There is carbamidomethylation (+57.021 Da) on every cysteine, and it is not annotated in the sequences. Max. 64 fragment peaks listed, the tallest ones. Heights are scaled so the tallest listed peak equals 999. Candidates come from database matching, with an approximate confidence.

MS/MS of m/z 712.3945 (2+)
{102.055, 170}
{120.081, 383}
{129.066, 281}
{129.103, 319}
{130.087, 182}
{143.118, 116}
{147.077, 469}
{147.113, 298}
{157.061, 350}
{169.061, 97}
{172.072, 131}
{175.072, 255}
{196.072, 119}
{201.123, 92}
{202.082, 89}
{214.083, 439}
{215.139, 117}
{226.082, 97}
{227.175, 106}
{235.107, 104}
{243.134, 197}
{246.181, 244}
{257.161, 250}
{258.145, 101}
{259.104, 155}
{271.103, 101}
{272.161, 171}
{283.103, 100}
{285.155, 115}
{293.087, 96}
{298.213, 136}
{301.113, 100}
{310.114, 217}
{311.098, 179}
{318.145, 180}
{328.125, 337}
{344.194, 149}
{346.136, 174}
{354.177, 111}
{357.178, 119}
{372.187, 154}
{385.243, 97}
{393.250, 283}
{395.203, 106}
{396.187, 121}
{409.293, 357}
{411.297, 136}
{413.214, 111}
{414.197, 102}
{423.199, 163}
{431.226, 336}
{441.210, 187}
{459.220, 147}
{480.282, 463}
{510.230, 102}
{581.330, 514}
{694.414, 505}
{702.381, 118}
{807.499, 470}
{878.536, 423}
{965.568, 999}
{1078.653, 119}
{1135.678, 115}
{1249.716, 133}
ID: SSGGGLSALLTSFVK - high, 99%
Backbone bonds with an ion: 12 of 14
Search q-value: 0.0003
Observed mass: 1422.774 Da
Stretches of unproven order: none
Peak identities: 120.08 = imm. F, 129.10 = y1-H2O, 130.09 = y1-NH3, 147.08 = a2, 147.11 = y1, 157.06 = b2-H2O, 172.07 = internal GGG, 175.07 = b2, 201.12 = internal LS, 202.08 = internal SGG, 214.08 = b3-H2O, 215.14 = internal LT, 227.18 = internal LL, 235.11 = internal SF, 246.18 = y2, 258.15 = internal GLS, 259.10 = internal SGGG, 271.10 = b4-H2O, 272.16 = internal LSA, 285.16 = internal GGGL, 298.21 = internal ALL, 328.13 = b5-H2O, 346.14 = b5, 385.24 = internal LSAL, 393.25 = y3, 431.23 = a6, 441.21 = b6-H2O, 459.22 = b6, 480.28 = y4, 581.33 = y5, 694.41 = y6, 807.50 = y7, 878.54 = y8, 965.57 = y9, 1078.65 = y10, 1135.68 = y11, 1249.72 = y13

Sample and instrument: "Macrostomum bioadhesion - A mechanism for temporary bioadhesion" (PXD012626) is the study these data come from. Organism: Macrostomum lignano. Recorded for this sample: strain: DV1. Protease used: trypsin. For these measurements the instrument was Q Exactive and fragmentation was done by HCD.